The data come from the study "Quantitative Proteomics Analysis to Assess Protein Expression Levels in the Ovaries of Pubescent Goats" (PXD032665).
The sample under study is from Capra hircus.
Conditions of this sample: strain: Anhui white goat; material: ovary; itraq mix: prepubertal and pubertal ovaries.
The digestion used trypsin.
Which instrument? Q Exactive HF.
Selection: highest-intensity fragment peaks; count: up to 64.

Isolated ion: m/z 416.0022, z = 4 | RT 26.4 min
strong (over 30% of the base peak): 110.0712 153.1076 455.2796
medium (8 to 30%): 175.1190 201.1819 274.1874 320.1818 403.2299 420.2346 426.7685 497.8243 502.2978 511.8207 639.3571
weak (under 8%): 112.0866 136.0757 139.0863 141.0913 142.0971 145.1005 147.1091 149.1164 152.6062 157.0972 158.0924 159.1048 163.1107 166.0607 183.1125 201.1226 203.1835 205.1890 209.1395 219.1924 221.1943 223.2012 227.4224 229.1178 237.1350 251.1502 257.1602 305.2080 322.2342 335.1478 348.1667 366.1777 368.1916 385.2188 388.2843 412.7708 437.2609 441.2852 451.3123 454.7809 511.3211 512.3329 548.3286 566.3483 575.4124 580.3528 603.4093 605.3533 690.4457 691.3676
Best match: (itraq8)-DK(itraq8)GLHVEVR (firm)
Chemical formula: C59[13C]14H125N21[15N]2O20 | Precursor error: -5.1 ppm | Share of listed intensity explained: 64% | Backbone bonds with an ion: 8 of 8 | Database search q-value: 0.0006 | Residues the ladder does not order: none
Annotation:
* 175.1190 = y1
* 274.1874 = y2
* 403.2299 = y3
* 502.2978 = y4
* 639.3571 = y5
* 320.1818 = y5++
* 420.2346 = b1
* 426.7685 = b2++
* 455.2796 = b3++
* 511.8207 = b4++
* 580.3528 = b5++
* 158.0924 = y1-NH3
* 257.1602 = y2-NH3
* 385.2188 = y3-H2O
* 201.1226 = int VE-CO
* 209.1395 = int HV-CO
* 229.1178 = int VE
* 237.1350 = int HV
* 251.1502 = int LH
* 348.1667 = int HVE-H2O
* 366.1777 = int HVE
* 603.4093 = int K(itraq8)GL
* 110.0712 = imm. H
* 112.0866 = imm. R-NH3